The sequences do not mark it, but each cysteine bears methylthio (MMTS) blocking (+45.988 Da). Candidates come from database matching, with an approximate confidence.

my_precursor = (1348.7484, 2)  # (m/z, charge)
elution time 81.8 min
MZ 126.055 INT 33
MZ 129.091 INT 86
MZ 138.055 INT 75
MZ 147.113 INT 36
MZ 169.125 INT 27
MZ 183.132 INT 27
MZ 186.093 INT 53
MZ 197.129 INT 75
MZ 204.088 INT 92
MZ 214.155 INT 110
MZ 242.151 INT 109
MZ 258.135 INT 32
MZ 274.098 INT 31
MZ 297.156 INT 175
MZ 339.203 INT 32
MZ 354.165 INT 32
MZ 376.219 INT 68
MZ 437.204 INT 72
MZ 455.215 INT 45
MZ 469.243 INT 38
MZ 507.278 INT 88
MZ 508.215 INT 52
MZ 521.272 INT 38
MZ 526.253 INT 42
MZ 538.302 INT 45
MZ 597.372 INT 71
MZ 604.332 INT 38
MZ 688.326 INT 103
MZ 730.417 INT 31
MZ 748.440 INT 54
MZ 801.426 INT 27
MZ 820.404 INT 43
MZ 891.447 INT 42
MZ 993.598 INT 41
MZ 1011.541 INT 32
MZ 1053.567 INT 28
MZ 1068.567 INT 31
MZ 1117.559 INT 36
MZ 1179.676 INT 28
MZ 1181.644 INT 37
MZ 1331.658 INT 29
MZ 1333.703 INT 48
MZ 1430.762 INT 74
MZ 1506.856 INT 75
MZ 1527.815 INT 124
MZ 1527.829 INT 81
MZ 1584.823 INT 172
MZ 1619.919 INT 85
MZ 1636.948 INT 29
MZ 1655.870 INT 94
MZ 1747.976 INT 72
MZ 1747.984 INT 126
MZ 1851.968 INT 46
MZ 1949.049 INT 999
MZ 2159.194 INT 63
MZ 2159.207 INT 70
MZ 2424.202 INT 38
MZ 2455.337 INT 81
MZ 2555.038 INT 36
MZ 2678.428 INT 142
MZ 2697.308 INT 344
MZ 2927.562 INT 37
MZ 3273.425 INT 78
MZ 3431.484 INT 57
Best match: PPNIVNIHVKHPPEASVQIHQVSR [0.35]
Neutral mass: 2695.482 Da
Assignments:
1949.049 y(17)
1584.823 y(14)
1430.762 y(13)-NH3
748.440 b(7)
1333.703 y(12)-NH3
538.302 int. PNIVN
730.417 b(7)-H2O
1053.567 y(9)

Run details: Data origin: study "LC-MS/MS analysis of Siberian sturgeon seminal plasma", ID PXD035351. Sample species: Acipenser baerii. Sample details: material: seminal plasma; treatment: LH-RH injection. Peptides were generated by digestion with trypsin. The instrument used was Orbitrap Exploris 480.